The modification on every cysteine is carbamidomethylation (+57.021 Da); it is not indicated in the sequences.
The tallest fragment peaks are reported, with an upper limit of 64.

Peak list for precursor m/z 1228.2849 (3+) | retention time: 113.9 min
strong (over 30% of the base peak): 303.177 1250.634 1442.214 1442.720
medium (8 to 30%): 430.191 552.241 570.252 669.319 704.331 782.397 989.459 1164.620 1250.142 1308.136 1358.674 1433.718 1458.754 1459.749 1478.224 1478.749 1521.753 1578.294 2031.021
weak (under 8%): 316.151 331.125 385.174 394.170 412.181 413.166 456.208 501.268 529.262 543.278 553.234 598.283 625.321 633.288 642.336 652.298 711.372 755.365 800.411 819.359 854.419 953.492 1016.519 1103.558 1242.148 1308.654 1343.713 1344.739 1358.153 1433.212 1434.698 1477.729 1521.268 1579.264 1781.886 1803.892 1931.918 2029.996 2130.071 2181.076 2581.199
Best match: VNSEVLSAPATNGDVVVVQTQ[Deamidated]DDKLIGLDAASGDQR [50%]; VNSEVLSAPATN[Deamidated]GDVVVVQTQDDKLIGLDAASGDQR [25%]; VNSEVLSAPATNGDVVVVQ[Deamidated]TQDDKLIGLDAASGDQR [20%]
The doubt is over which residue is modified.
Protein: Outer membrane protein assembly factor BamB (bamB, Q9HXJ7) | Taxon: Pseudomonas aeruginosa | Observed mass: 3681.833 Da
Peak identities for the leading candidate: y28^2+ M+1 at 1442.720; y2 at 303.177; y24^2+ at 1250.634; y28^2+ at 1442.214; b4 at 430.191; y7 at 704.331; y10 at 989.459; y28-NH3^2+ at 1433.718; b8-H2O at 782.397; y22^2+ at 1164.620; y19 at 2031.021; y14 M+1 at 1459.749; y14 at 1458.754; b5 at 529.262; y30^2+ at 1521.268; int(SEV) at 316.151; y29^2+ at 1477.729; int(NSE) at 331.125; b4-H2O at 412.181; y8 at 819.359; y20 at 2130.071; y13 at 1343.713; b8 at 800.411; b4-NH3 at 413.166; y17 at 1803.892; y18 at 1931.918; y26^2+ at 1358.153; b6 at 642.336; y28-H2O^2+ at 1433.212; b7-H2O at 711.372; y6 at 633.288; a5 at 501.268; b6-NH3 at 625.321

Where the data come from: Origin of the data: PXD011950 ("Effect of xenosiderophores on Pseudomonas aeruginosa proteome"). Organism: Pseudomonas aeruginosa PAO1. Sample conditions: strain: PAO1; material: cell lysate; medium: iron-starvation medium. Proteins were digested with trypsin. Instrument: Q Exactive.